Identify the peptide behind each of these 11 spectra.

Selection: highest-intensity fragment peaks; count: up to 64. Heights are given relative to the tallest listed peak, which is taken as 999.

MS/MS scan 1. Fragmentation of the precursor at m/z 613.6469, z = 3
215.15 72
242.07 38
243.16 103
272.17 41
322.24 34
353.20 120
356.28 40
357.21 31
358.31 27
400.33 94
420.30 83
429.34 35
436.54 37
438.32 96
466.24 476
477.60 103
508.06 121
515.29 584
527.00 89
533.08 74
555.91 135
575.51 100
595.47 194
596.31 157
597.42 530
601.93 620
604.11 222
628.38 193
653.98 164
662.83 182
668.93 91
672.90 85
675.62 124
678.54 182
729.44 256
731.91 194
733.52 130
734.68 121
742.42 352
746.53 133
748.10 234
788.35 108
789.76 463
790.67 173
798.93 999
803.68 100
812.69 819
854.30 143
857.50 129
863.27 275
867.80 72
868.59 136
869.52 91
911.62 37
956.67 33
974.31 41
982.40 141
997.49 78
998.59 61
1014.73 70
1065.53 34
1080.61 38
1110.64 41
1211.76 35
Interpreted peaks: 272.17 (y2), 400.33 (y3), 515.29 (y4), 628.38 (y5), 729.44 (y6), 857.50 (y7), 429.34 (y7²⁺), 742.42 (y12²⁺), 798.93 (y13²⁺), 533.08 (y13³⁺), 863.27 (y14²⁺), 243.16 (b2), 356.28 (b3), 982.40 (b8), 1110.64 (b9), 555.91 (b9²⁺), 1211.76 (b10), 662.83 (b11²⁺), 420.30 (y7-H2O²⁺), 733.52 (y12-H2O²⁺), 597.42 (b10-H2O²⁺), 653.98 (b11-H2O²⁺), 215.15 (a2)
Possible identities: {"LEIMNHMLQTIDQPR": 0.99}
PTMs: none
Calculated monoisotopic mass: 1837.9179 Da
Protein: Polyribonucleotide nucleotidyltransferase (pnp, A6QGH3)
Protein positions: 535-549
Observed mass: 1837.919 Da
Stretches of unproven order: M4-L8, P14-R15

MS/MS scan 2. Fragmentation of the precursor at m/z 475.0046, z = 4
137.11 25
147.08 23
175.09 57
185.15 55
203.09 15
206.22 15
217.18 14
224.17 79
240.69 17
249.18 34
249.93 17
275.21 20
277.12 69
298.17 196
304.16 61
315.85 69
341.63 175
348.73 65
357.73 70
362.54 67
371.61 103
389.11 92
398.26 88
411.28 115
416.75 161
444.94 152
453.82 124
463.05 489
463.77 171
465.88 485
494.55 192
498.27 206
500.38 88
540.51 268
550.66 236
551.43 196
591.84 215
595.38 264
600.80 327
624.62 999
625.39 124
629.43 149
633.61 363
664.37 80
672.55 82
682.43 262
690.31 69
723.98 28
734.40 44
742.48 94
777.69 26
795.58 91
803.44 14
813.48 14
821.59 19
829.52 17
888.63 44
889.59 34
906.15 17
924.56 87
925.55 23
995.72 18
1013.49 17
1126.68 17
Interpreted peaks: 498.27 (y4), 682.43 (b6), 341.63 (b6²⁺), 795.58 (b7), 398.26 (b7²⁺), 924.56 (b8), 463.05 (b8²⁺), 664.37 (b6-H2O), 453.82 (b8-H2O²⁺), 925.55 (b8+i)
Possible identities: {"RNAINLLEAYLAGDQHV": 0.90}
PTMs: none
Calculated monoisotopic mass: 1895.9854 Da
Protein: dITP/XTP pyrophosphatase (rdgB, A0AAE3D658)
Protein positions: 179-195
Observed mass: 1895.989 Da
Stretches of unproven order: R1-L6, A9-G13, D14-V17

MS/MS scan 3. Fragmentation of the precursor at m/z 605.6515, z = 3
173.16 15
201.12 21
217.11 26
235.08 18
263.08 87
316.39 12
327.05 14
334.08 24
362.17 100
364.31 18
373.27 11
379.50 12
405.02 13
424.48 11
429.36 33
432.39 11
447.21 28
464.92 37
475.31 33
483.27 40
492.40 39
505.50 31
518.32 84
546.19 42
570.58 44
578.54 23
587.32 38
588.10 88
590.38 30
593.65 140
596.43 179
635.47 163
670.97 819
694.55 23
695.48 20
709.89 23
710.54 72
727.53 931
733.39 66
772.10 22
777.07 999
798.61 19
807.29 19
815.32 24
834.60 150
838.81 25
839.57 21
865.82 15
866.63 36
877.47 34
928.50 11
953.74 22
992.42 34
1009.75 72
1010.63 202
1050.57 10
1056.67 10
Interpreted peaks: 928.50 (y8), 464.92 (y8²⁺), 578.54 (y10²⁺), 635.47 (y11²⁺), 670.97 (y12²⁺), 727.53 (y13²⁺), 777.07 (y14²⁺), 834.60 (y15²⁺), 263.08 (b2), 362.17 (b3), 475.31 (b4), 546.19 (b5), 1010.63 (y9-NH3), 334.08 (a3), 518.32 (a5 or y14³⁺)
Possible identities: {"FDVIANQVGINPDREK": 0.99}
PTMs: none
Calculated monoisotopic mass: 1813.9323 Da
Protein: Amino acid ABC transporter, amino acid-binding protein (NWMN_2313, A0A0H3KAB2)
Protein positions: 93-108
Observed mass: 1813.933 Da
Stretches of unproven order: Q7-V8, G9-K16

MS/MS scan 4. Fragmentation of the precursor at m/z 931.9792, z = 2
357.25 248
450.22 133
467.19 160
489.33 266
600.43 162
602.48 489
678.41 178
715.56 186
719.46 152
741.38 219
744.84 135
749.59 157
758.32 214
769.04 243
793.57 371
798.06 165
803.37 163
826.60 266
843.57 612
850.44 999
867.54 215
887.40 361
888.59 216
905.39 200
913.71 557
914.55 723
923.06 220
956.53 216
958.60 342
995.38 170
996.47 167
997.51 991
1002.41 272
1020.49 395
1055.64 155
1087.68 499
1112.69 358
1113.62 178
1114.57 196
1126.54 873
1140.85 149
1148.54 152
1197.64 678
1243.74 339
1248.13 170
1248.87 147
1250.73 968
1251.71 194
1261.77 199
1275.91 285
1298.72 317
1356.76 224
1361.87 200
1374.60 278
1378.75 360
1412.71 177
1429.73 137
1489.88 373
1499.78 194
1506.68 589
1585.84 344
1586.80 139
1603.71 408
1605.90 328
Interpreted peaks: 489.33 (y4), 602.48 (y5), 715.56 (y6), 843.57 (y7), 958.60 (y8), 1087.68 (y9), 1250.73 (y10), 1378.75 (y11), 1506.68 (y12), 1605.90 (y13), 867.54 (y14²⁺), 357.25 (b3), 905.39 (b7), 1020.49 (b8), 1148.54 (b9), 1261.77 (b10), 1603.71 (b13), 826.60 (y7-NH3), 1356.76 (b11-H2O), 1585.84 (b13-H2O), 923.06 (parent-H2O²⁺), 1251.71 (y10+i)
Possible identities: {"EKVQQYEDQIINDLK": 0.99}
PTMs: none
Calculated monoisotopic mass: 1861.9422 Da
Protein: Putative dipeptidase SAV1751 (SAV1751, Q7A2R1)
Protein positions: 4-18
Observed mass: 1861.944 Da
Stretches of unproven order: N12-D13, L14-K15

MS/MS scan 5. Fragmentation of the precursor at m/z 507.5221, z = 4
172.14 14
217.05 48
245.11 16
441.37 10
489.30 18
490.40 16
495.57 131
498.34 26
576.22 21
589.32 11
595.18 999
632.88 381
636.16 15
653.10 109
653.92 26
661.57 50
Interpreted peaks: 661.57 (y11²⁺), 576.22 (y14³⁺), 595.18 (y15³⁺), 632.88 (y16³⁺), 245.11 (b2), 217.05 (a2)
Possible identities: {"MIGFEKPFKLEEGNLFK": 0.90}
PTMs: none
Calculated monoisotopic mass: 2026.0598 Da
Protein: Zinc-type alcohol dehydrogenase-like protein SAV2186 (SAV2186, P63475)
Protein positions: 3-19
Observed mass: 2026.059 Da
Stretches of unproven order: F4-K6, P7-K17

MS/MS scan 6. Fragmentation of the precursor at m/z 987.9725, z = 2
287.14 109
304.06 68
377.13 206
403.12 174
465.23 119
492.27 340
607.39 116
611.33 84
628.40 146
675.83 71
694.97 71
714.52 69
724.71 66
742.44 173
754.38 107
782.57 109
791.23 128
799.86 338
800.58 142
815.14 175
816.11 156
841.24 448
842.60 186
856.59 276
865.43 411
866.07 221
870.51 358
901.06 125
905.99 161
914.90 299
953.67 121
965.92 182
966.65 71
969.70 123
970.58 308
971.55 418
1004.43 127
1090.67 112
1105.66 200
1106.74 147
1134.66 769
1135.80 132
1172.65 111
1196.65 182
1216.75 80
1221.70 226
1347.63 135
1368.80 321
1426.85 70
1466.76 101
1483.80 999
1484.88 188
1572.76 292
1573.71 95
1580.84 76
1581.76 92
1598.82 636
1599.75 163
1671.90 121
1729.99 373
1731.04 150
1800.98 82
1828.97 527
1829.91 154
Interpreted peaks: 492.27 (y4), 607.39 (y5), 754.38 (y6), 1004.43 (y8), 1105.66 (y9), 1347.63 (y11), 1572.76 (y13), 1671.90 (y14), 628.40 (b5), 742.44 (b6), 870.51 (b7), 971.55 (b8), 1134.66 (b9), 1221.70 (b10), 1368.80 (b11), 1483.80 (b12), 1598.82 (b13), 799.86 (b13²⁺), 1729.99 (b14), 865.43 (b14²⁺), 1828.97 (b15), 287.14 (b2-NH3), 611.33 (b5-NH3), 953.67 (b8-H2O), 675.83 (b11-H2O²⁺), 1466.76 (b12-NH3), 1580.84 (b13-H2O), 1581.76 (b13-NH3), 714.52 (a6), 842.60 (a7), 1106.74 (y9+i), 1135.80 (b9+i), 1484.88 (b12+i), 1573.71 (y13+i), 1599.75 (b13+i), 1731.04 (b14+i), 1829.91 (b15+i)
Possible identities: {"FRVPQNQTYSFDDMVK": 0.99}
PTMs: none
Calculated monoisotopic mass: 1973.9305 Da
Protein: Glutamate--tRNA ligase (gltX, A6QEI0)
Protein positions: 157-172
Observed mass: 1973.930 Da
Stretches of unproven order: F1-R2, P4-Q5

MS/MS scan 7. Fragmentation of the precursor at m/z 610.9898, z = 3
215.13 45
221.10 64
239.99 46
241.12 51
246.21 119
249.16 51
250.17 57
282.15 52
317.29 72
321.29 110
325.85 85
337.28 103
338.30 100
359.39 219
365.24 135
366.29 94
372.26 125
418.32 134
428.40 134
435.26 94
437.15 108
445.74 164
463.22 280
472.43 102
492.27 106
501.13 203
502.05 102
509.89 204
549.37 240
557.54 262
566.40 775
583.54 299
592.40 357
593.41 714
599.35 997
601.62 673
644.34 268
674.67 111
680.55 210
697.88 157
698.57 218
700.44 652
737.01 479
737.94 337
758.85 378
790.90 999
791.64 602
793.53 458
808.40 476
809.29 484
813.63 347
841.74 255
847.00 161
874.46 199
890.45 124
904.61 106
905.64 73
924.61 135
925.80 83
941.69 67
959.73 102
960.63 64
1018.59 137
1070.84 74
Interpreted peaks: 246.21 (y2), 359.39 (y3), 472.43 (y4), 700.44 (y6), 813.63 (y7), 941.69 (y8), 1070.84 (y9), 372.26 (b3), 317.29 (b5²⁺), 890.45 (b7), 445.74 (b7²⁺), 1018.59 (b8), 509.89 (b8²⁺), 566.40 (b9²⁺), 680.55 (b11²⁺), 737.01 (b12²⁺), 793.53 (b13²⁺), 557.54 (b9-H2O²⁺)
Possible identities: {"SRQNFQEQLNNLIAR": 0.99}
PTMs: none
Calculated monoisotopic mass: 1829.9496 Da
Protein: Signal recognition particle receptor FtsY (ftsY, A0A0H3KG31)
Protein positions: 95-109
Observed mass: 1829.948 Da
Stretches of unproven order: S1-Q3, N4-F5, A14-R15

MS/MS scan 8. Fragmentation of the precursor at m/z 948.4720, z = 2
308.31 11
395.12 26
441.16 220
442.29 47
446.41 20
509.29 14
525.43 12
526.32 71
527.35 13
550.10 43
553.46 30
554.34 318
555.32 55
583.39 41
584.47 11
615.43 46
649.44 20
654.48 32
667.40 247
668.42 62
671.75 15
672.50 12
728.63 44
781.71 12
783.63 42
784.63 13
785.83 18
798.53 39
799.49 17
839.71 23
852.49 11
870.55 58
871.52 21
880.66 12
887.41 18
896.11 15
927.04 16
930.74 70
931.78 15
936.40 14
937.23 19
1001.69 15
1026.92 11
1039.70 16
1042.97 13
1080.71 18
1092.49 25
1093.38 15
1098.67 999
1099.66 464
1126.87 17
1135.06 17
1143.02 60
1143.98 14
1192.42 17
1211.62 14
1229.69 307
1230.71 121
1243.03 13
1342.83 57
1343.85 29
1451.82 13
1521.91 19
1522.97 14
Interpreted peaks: 446.41 (y4), 583.39 (y5), 654.48 (y6), 783.63 (y7), 870.55 (y8), 1098.67 (y10), 550.10 (y10²⁺), 1229.69 (y11), 615.43 (y11²⁺), 1342.83 (y12), 728.63 (y13²⁺), 441.16 (b4), 554.34 (b5), 667.40 (b6), 798.53 (b7), 526.32 (a5), 442.29 (b4+i), 555.32 (b5+i), 584.47 (y5+i), 668.42 (b6+i), 784.63 (y7+i), 799.49 (b7+i), 871.52 (y8+i), 1099.66 (y10+i), 1230.71 (y11+i), 1343.85 (y12+i)
Possible identities: {"(-17.03)-QTIDLLMPMSEAHASLR": 0.99}
PTMs: cyclisation to pyroglutamate on the N-terminus
Calculated monoisotopic mass: 1894.9281 Da
Observed mass: 1894.929 Da
Stretches of unproven order: Q1-D4, P8-M9, A14-R17

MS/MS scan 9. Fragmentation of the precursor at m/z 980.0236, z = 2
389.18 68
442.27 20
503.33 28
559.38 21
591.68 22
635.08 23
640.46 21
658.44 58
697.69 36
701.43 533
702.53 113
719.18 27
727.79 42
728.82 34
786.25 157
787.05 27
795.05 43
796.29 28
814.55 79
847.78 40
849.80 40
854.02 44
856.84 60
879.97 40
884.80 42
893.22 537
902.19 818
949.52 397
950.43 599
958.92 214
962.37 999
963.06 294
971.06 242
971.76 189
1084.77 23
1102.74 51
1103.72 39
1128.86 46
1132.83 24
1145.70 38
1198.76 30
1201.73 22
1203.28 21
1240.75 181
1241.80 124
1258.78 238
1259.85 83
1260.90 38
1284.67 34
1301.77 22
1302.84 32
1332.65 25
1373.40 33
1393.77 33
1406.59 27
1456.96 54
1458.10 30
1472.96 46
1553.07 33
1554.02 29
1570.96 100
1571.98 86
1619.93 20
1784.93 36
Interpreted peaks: 389.18 (y3), 658.44 (y6), 1258.78 (y11), 701.43 (b6), 1301.77 (b11), 1570.96 (b14), 786.25 (b14²⁺), 1784.93 (b16), 893.22 (b16²⁺), 640.46 (y6-H2O), 1240.75 (y11-H2O), 1456.96 (y13-H2O), 1284.67 (b11-NH3), 971.06 (parent-H2O²⁺), 702.53 (b6+i), 1241.80 (y11-H2O+i), 1259.85 (y11+i), 1458.10 (y13-H2O+i), 1571.98 (b14+i)
Possible identities: {"SQLRTDLPSFRPGDTLR": 0.99}
PTMs: none
Calculated monoisotopic mass: 1958.0334 Da
Protein: Large ribosomal subunit protein bL19 (rplS, A6QGE1)
Protein positions: 13-29
Observed mass: 1958.033 Da
Stretches of unproven order: S1-D6, L7-R11, P12-D14, T15-L16

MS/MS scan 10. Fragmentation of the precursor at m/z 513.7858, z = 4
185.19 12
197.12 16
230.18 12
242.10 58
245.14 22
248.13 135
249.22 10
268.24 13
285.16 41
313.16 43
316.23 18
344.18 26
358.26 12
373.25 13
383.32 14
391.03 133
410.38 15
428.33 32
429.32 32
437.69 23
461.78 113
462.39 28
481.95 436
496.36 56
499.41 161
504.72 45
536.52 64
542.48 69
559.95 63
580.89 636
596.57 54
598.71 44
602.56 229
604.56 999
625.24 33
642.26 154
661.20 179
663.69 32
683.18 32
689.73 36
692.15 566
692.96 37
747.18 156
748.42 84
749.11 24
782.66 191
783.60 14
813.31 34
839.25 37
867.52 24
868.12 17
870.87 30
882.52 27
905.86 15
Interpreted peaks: 248.13 (y2), 344.18 (y6²⁺), 391.03 (y10³⁺), 692.15 (y12²⁺), 461.78 (y12³⁺), 499.41 (y13³⁺), 580.89 (y15³⁺), 604.56 (y16³⁺), 661.20 (y18³⁺), 242.10 (b3), 313.16 (b4), 428.33 (b5), 882.52 (b9), 602.56 (b17³⁺), 642.26 (y17³⁺ or a7)
Possible identities: {"AGLADEIPDIKIEVPKDTK": 0.99}
PTMs: none
Calculated monoisotopic mass: 2051.1150 Da
Protein: Arginine--tRNA ligase (argS, A6QER9)
Protein positions: 22-40
Observed mass: 2051.114 Da
Stretches of unproven order: G2-L3, P8-D9, I10-E13, V14-D17, T18-K19

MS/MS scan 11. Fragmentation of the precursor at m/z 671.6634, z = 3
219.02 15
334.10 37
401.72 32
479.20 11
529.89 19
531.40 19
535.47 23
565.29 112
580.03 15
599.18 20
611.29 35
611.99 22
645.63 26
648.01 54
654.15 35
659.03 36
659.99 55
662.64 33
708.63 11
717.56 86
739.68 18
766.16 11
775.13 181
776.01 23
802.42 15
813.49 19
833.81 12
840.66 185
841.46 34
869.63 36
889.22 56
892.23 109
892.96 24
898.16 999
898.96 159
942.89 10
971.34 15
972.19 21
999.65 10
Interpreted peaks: 611.29 (y10²⁺), 717.56 (y12²⁺), 775.13 (y13²⁺), 840.66 (y14²⁺), 898.16 (y15²⁺), 334.10 (b3), 869.63 (b15²⁺), 659.03 (y11-H2O²⁺)
Possible identities: {"AFDMDVLYTGPNRKEEK": 0.99}
PTMs: none
Calculated monoisotopic mass: 2011.9673 Da
Protein: Putative 2-hydroxyacid dehydrogenase SAV2305 (SAV2305, Q99RW8)
Protein positions: 166-182
Observed mass: 2011.968 Da
Stretches of unproven order: A1-F2, V6-L7, Y8-E15, E16-K17

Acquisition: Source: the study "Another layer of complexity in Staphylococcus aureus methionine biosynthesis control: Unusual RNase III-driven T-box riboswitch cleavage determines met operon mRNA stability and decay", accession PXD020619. The biological source of the sample is Staphylococcus aureus subsp. aureus str. Newman. The enzyme used for digestion was trypsin. Low-resolution MS/MS; allow 0.5 m/z on fragment masses.